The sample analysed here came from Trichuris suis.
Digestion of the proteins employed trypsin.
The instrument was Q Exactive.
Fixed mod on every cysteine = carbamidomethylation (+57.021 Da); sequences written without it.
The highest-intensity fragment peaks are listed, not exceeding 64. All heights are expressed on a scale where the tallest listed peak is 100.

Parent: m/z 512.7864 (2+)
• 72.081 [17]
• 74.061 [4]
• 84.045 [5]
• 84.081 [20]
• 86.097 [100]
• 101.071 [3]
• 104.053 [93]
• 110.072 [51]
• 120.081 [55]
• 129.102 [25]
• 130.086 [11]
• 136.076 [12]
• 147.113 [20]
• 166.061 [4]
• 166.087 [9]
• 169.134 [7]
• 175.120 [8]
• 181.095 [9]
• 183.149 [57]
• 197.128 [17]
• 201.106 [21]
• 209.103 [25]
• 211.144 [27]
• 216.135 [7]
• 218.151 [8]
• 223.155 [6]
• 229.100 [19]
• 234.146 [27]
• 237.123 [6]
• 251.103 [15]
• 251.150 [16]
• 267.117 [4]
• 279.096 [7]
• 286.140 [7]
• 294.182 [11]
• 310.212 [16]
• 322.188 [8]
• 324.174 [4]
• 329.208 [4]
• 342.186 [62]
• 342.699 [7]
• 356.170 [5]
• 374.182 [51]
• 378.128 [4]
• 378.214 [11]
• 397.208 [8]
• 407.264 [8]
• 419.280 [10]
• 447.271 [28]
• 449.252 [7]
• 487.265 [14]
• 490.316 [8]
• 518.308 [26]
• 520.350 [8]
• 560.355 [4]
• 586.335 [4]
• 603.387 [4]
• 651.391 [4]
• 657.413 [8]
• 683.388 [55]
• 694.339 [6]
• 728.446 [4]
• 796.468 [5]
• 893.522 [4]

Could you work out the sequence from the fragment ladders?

With a charge of 2+, the precursor at m/z 512.7864 amounts to 1023.558 Da as a neutral molecule.

The y-ion series, read from the C-terminus, with a start of 19.018 (water plus a proton):
y1 166.087: +147.069 = F
y2 237.123: +71.036 = A
y3 374.182: +137.059 = H
y4 487.265: +113.083 = L/I
y5 586.335: +99.070 = V
y6 683.388: +97.053 = P
y7 796.468: +113.080 = L/I
y8 893.522: +97.054 = P
Final y -> MH+: 131.04 = M

The b ladder begins at 1.007 (a proton) and is read from the N-terminus:
b2 229.100: +228.093 = a gap that may be D + L/I, or E + V, or M + P, or N + N (this step gives no order)
b3 342.186: +113.086 = L/I
b? 651.391: +309.205 = unidentified residues
(MH+ - H2O) less the final b ion: 355.16 = unidentified residues

MPLPVIHAF, calculated mass 1023.558 Da, is the peptide that was matched. Telling L from I takes more than these masses.

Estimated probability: 99%
Assignments:
72.08  imm. V
86.10  imm. L/I
104.05  imm. M
110.07  imm. H
120.08  imm. F
166.09  y1+
169.13  int PV-CO
183.15  int PL-CO
197.13  int PV
201.11  a2+
209.10  int HA
211.14  int PL
223.16  int IH-CO
229.10  b2+
237.12  y2+
251.15  int IH
310.21  int LPV
322.19  int IHA
324.17  b3-H2O+
342.19  b3+
356.17  y3-H2O+
374.18  y3+
407.26  int PLPV
447.27  y8++
487.27  y4+
518.31  int PVIHA
520.35  int PLPVI
586.34  y5+
651.39  b6+
657.41  int PLPVIH
683.39  y6+
796.47  y7+
893.52  y8+